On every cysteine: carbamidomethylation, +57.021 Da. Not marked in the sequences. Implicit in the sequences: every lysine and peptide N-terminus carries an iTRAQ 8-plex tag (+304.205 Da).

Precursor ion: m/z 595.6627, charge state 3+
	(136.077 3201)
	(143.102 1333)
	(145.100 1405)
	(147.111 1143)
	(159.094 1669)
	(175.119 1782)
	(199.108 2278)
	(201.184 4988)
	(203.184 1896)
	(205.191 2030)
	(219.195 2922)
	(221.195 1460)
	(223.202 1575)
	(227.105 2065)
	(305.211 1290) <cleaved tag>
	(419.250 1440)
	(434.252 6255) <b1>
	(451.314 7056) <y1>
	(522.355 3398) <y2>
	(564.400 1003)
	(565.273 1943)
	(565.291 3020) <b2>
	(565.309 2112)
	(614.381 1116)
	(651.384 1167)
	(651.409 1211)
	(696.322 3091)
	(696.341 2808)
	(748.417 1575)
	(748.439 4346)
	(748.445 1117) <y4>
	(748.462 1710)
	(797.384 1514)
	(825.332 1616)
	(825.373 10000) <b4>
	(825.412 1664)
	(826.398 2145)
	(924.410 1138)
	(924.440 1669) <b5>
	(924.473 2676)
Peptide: EMMEVLPEAK (confident)
Calculated monoisotopic mass: 1783.9674 Da | Precursor mass error: -0.6 ppm | Cleavages seen: 7 of 9 | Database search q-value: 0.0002 | Protein match: ADP-ribosylhydrolase ARH1 (ADPRH, A0ABI7YA17) | Position in protein: 199-208 | Species: Felis catus

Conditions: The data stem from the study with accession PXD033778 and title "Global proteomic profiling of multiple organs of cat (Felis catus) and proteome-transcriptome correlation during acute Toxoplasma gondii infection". Material from Felis catus was analysed. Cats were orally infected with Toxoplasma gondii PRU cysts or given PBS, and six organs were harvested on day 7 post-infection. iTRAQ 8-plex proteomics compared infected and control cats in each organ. The proteins underwent trypsin digestion. Instrument: TripleTOF 5600.